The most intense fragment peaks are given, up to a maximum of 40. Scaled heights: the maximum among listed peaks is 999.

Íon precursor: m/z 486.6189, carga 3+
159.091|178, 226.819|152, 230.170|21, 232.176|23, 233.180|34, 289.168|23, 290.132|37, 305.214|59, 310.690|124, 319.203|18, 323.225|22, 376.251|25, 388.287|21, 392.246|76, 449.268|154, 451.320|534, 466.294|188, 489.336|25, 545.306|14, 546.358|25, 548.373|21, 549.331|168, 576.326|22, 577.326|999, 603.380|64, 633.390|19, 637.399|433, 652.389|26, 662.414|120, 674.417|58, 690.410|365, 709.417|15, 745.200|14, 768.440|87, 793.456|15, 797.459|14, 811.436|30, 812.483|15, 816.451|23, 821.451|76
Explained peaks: 159.09 imm W, 305.21 cleaved tag, 310.69 y2-NH3++, 319.20 y2++, 392.25 b1+, 449.27 b2+, 451.32 y1+, 549.33 a3+, 577.33 b3+, 637.40 y2+, 662.41 a4+, 690.41 b4+, 768.44 y3+, 793.46 a5+, 821.45 b5+
ID: [TMTpro]-SGQIMWK[TMTpro]
ID confidence: 0.99
Mods: a TMTpro tag on the N-terminus and a TMTpro tag on K7 | Chemical formula: C54[13C]14H110N12[15N]4O16S | Bond coverage: 6 of 6 | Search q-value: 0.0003 | Order not shown by the fragments: none

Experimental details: The enzyme used for digestion was trypsin. The peptides were measured on Orbitrap Fusion Lumos.